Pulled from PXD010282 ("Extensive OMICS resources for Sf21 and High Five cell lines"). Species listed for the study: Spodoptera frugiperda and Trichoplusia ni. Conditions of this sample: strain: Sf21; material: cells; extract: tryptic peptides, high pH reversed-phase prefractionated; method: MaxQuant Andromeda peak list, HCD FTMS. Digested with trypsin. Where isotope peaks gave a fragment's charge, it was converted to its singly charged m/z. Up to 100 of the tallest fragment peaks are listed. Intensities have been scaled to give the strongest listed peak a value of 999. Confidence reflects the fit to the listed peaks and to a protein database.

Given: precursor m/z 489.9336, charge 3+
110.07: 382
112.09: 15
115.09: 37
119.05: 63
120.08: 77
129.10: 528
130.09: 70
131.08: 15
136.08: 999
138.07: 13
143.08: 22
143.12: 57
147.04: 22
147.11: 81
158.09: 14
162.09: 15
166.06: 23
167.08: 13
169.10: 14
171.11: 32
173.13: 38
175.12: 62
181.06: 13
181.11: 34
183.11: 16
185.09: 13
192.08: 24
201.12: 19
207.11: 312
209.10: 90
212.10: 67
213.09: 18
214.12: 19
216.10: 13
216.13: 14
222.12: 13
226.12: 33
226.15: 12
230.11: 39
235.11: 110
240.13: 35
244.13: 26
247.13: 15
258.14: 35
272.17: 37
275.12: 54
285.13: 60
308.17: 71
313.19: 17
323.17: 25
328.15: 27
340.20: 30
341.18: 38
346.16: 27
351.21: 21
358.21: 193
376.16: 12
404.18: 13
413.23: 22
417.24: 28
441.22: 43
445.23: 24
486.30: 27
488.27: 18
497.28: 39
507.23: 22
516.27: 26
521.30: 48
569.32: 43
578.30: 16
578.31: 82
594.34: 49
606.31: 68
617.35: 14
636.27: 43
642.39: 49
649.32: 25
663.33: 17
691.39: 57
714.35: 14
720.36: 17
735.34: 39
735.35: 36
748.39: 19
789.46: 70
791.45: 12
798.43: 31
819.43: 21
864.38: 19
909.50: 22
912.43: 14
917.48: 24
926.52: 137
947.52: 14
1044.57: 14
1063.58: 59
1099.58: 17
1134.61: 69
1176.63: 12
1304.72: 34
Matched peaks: y1 147.11, y2(2+) 131.08, y3 358.21, y4 486.30, y6 642.39, y7 789.46, y8 926.52, y9 1063.58, y10 1134.61, y12 1304.72, b2 235.11, y1-H2O 129.10, y1-NH3 130.09, y2-NH3 244.13, y3-H2O 340.20, y3-NH3 341.18, y6-NH3(2+) 313.19, a2 207.11, int(AV-CO) 143.12, int(AV) 171.11, int(AH-CO) 181.11, int(AH) 209.10, int(PN) 212.10, int(HH-CO) 247.13, int(HH) 275.12, int(HF) 285.13, int(VAH) 308.17, int(AHH) 346.16, int(HFGV) 441.22, int(VAHH) 445.23, immonium H 110.07, immonium F 120.08, immonium Y 136.08
Sequences that fit:
* YAVAHHFGVKPNK (almost certain, 99%)
Modified residues: none
Chemical formula: C69H102N20O16
Error: +0.5 ppm
Protein: 2-oxoglutarate and iron-dependent oxygenase domain-containing protein 3 (LOC118274049, A0A2H1W8T1)
Protein positions: 185-197
Precursor neutral mass: 1466.779 Da
Order not shown by the fragments: G8-V9